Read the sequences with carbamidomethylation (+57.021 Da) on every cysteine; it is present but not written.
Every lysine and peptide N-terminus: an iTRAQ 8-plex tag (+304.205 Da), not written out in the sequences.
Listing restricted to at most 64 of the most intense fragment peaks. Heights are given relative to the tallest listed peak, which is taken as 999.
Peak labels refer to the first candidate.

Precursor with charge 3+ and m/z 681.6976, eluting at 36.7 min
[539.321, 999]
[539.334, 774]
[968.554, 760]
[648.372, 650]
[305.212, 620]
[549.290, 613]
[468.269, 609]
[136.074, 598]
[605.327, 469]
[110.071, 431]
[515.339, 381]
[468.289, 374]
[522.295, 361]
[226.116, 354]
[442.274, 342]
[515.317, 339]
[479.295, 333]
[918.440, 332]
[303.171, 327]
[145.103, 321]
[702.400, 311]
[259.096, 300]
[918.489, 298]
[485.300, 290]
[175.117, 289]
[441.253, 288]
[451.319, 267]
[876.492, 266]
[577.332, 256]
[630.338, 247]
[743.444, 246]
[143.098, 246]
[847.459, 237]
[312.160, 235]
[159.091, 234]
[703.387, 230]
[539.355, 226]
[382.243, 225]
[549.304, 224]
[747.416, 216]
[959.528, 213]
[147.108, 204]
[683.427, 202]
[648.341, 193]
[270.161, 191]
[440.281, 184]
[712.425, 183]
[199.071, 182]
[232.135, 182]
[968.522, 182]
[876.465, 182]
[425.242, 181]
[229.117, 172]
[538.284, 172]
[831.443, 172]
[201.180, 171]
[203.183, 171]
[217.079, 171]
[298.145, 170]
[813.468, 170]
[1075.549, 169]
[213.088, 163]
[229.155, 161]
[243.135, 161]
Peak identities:
mz,ion
968.554,y9
305.212,cleaved tag
468.269,b1
136.074,imm Y
605.327,b2
110.071,imm H
515.339,y5
303.171,b2^2
175.117,y1
577.332,a2
743.444,y7
847.459,b4
440.281,a1
538.284,b6^2
Potential peptides:
#1 YHLELDPQLDALVGR [99%]
PTMs: only the fixed ones; Monoisotopic mass: 2042.1103 Da; Intensity explained: 29%; Bonds covered: 7 of 14; Organism: Arachis hypogaea; Measured neutral mass: 2042.071 Da

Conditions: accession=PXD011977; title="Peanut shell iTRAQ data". The sample was sourced from Arachis hypogaea. Conditions of this sample: run type: fraction series; material: shell; extract: high-pH reversed-phase peptide fraction; itraq channels: mixed treatment conditions. Digested with trypsin. For these measurements the instrument was TripleTOF 5600.